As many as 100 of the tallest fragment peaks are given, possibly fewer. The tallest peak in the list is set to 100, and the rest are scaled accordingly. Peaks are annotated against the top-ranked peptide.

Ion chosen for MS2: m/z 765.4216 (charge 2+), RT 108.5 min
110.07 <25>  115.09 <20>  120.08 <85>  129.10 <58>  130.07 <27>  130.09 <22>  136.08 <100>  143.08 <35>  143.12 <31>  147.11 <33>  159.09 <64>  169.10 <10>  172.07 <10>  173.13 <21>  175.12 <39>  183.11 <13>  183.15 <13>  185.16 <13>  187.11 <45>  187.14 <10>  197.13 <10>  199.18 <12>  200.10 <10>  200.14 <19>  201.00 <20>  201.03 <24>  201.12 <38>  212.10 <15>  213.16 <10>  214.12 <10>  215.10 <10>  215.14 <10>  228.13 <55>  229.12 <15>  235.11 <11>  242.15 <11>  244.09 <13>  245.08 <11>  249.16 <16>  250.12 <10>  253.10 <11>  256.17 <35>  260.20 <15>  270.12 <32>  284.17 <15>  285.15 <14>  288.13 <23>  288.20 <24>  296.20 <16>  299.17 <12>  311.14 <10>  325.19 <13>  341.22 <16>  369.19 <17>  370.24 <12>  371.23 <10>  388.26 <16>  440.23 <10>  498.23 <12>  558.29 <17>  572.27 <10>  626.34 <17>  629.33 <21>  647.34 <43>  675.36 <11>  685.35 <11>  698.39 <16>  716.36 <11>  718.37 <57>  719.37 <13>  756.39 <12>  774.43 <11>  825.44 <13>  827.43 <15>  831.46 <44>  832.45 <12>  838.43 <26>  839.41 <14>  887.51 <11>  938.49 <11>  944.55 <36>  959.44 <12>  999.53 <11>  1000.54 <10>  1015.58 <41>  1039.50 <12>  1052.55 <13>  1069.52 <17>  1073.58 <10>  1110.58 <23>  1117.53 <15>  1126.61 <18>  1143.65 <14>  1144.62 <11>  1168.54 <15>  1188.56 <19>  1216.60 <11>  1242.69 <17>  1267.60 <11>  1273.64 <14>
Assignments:
mz,ion
147.11,y1 +K
260.20,y2 +I
388.26,y3 +Q
647.34,y6 +GSD
718.37,y7 +A
831.46,y8 +L
944.55,y9 +L
1015.58,y10 +A
1143.65,y11 +Q
1242.69,y12 +V
288.13,b2 +WT
129.10,y1-H2O
130.09,y1-NH3
370.24,y3-H2O
371.23,y3-NH3
629.33,y6-H2O
1126.61,y11-NH3
270.12,b2-H2O
369.19,b3-H2O
498.23,b4-NH3
242.15,int LAG
299.17,int VQA
159.09,immonium W
Leading candidate: WTVQALLAGSDQIK - very strong
Molecular formula: C69H112N18O21
Theoretical neutral mass: 1528.8249 Da
Intensity explained: 31%
Bonds covered: 10 of 13
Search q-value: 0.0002
From protein: Eukaryotic translation initiation factor 3 subunit D (GEV33_011731, A0A8J6HA73)
Organism: Tenebrio molitor
Order taken from the database: W1-T2, G9-D11

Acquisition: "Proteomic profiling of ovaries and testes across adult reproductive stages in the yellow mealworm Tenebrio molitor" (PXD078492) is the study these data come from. organism=Tenebrio molitor. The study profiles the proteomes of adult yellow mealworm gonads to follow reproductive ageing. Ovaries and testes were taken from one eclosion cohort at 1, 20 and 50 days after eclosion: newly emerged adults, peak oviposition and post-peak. Recorded for this sample: material: ovary; time: 1 days post-eclosion. Enzyme used for proteolysis: trypsin. Mass spectrometer Q Exactive HF, fragmentation HCD.